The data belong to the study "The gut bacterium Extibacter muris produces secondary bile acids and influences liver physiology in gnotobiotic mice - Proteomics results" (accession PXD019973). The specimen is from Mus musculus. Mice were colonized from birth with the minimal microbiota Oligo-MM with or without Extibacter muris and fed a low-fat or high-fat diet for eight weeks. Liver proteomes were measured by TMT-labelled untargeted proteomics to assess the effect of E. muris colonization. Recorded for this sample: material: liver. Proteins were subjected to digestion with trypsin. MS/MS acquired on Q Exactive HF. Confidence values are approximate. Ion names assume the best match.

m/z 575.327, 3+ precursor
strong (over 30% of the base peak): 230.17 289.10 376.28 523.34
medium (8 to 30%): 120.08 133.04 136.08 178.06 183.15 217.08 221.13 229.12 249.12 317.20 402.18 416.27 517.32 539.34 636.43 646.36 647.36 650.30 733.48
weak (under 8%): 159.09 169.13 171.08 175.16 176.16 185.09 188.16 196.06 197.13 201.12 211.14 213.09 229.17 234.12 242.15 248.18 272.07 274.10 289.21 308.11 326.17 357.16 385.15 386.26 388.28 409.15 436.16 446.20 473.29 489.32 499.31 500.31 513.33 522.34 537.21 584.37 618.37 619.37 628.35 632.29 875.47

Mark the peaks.
ion	m/z
y1 +K[TMT6plex]	376.28
y2 +F	523.34
y3 +I	636.43
y4 +P	733.48
b2 +TF	249.12
b3 +C[Carbamidomethyl]	409.15
b4 +Q	537.21
b5 +L	650.30
b5-H2O	632.29
a2	221.13
internal-LDP	326.17
internal-C[Carbamidomethyl]QL	402.18
internal-FC[Carbamidomethyl]Q	436.16
imm. F	120.08
imm. C(cam)	133.04
tag ion	230.17

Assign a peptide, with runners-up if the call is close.
1) TFC[Carbamidomethyl]QLILDPIFK[TMT6plex] (confidence 99%)

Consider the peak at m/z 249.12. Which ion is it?
The peak at m/z 249.12 is assigned to b2, which represents the first 2 residues (TF), charge 1+.

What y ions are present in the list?
y1, y2, y3 and y4.